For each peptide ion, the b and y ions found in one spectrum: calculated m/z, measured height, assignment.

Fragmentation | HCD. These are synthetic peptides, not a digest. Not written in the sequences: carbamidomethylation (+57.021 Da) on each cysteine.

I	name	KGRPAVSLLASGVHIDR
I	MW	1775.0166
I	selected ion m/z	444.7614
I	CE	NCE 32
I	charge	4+
Ion m/z	intensity	Ion
175.119	37.01	y1
186.124	2.00	b2
255.661	5.00	b5^2
270.648	73.00	y4^2
290.146	16.00	y2
305.195	5.00	b6^2
320.182	9.00	y5^2
323.182	5.00	y9^3
342.225	3.00	b3
348.693	21.00	y6^2
392.209	64.01	y7^2
403.230	58.01	y3
405.253	22.00	b8^2
427.728	100.00	y8^2
461.795	9.00	b9^2
484.270	58.01	y9^2
497.314	5.00	b10^2
510.315	10.00	b5
540.289	83.01	y4
540.812	9.00	y10^2
549.981	14.00	y16^3
569.341	8.00	b12^2
584.328	8.00	y11^2
609.383	8.00	b6
618.875	2.00	b13^2
639.357	9.00	y5
696.379	31.01	y6
783.411	49.00	y7
809.499	10.00	b8
854.448	39.99	y8
967.532	13.00	y9
1137.674	2.00	b12

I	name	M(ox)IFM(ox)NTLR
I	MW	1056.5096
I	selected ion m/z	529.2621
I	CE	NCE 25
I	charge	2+
Ion m/z	intensity	Ion
175.119	11.00	y1
261.127	27.00	b2
288.203	4.00	y2
389.251	3.00	y3
399.202	14.00	y6^2
408.195	10.00	b3
455.744	2.00	y7^2
503.294	14.00	y4
555.231	2.00	b4
650.329	21.00	y5
797.397	100.00	y6
883.405	3.00	b7
910.482	8.00	y7

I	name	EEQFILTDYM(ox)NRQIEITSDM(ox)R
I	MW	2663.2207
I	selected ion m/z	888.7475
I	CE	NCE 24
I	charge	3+
Ion m/z	intensity	Ion
175.119	2.00	y1
259.092	8.00	b2
322.154	13.00	y2
387.151	23.00	b3
524.213	3.00	y4
534.219	22.00	b4
647.304	18.99	b5
689.841	6.00	y11^2
738.345	5.00	y6
760.388	9.00	b6
763.359	6.00	y12^2
842.885	2.00	b13^2
844.890	18.99	y13^2
861.435	8.00	b7
867.388	14.00	y7
902.404	22.00	y14^2
952.927	64.01	y15^2
963.949	3.00	b15^2
976.462	2.00	b8
980.472	5.00	y8
1009.470	100.00	y16^2
1066.012	39.99	y17^2
1139.546	29.00	y18^2
1203.575	6.00	y19^2

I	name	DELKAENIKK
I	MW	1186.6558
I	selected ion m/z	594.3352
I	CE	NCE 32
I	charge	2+
Ion m/z	intensity	Ion
147.113	37.01	y1
245.077	64.99	b2
275.208	37.99	y2
472.300	52.00	y8^2
536.822	15.00	y9^2
557.293	15.00	b5
631.377	15.00	y5
686.336	12.00	b6
702.414	100.00	y6
800.378	18.01	b7
830.509	62.01	y7
913.463	27.00	b8
943.594	18.01	y8

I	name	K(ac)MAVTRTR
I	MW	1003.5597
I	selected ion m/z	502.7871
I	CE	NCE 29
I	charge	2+
Ion m/z	intensity	Ion
175.119	77.98	y1
276.167	23.00	y2
302.153	95.02	b2
352.214	37.01	y6^2
373.190	100.00	b3
417.734	12.00	y7^2
472.259	24.00	b4
533.315	37.01	y4
703.421	89.01	y6
729.408	35.01	b6
830.455	43.99	b7
834.461	37.01	y7

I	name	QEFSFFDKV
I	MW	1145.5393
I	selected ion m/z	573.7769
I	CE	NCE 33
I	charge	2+
Ion m/z	intensity	Ion
118.086	14.00	y1
246.181	100.00	y2
258.108	37.01	b2
361.208	64.99	y3
405.177	15.00	b3
492.209	4.00	b4
508.277	71.00	y4
515.237	33.01	b8^2
655.345	62.01	y5
742.377	77.00	y6
889.445	54.98	y7
1018.488	13.00	y8